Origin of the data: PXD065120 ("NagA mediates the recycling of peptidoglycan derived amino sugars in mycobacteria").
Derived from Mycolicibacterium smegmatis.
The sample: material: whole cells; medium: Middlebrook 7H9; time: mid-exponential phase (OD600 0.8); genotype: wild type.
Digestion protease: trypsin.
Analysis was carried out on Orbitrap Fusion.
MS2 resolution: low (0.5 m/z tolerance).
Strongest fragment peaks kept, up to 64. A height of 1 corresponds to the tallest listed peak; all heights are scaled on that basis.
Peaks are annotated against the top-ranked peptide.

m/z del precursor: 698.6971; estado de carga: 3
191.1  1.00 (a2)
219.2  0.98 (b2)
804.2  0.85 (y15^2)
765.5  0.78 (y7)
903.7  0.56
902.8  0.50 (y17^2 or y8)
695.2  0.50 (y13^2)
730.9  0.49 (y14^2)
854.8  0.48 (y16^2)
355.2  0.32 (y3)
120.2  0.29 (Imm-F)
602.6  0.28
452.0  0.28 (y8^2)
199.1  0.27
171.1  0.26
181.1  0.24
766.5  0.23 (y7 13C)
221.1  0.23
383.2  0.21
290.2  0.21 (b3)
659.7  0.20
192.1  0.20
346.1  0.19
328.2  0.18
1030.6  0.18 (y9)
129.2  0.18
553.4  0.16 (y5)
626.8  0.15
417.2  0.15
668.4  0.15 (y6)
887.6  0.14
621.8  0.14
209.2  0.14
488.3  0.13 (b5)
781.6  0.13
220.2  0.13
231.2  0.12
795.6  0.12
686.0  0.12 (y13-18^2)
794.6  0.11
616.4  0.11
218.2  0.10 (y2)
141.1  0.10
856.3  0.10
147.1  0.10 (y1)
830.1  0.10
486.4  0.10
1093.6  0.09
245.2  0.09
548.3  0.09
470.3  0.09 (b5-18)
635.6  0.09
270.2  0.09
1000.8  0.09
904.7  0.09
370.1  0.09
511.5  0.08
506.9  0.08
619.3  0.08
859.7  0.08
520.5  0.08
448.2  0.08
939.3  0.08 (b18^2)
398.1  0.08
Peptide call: AFAPTFAASAEKHPDVVHAK
Probability correct: 99%
Modifications: none
Elemental formula: C96H144N26O27
Monoisotopic mass: 2093.0694 Da
Precursor mass error: +0.0 ppm
Share of listed intensity explained: 57%
Bond coverage: 14 of 19
Species: Mycolicibacterium smegmatis
Precursor neutral mass: 2093.069 Da
Order not fixed by the main ion series: A1-F2, A8-E11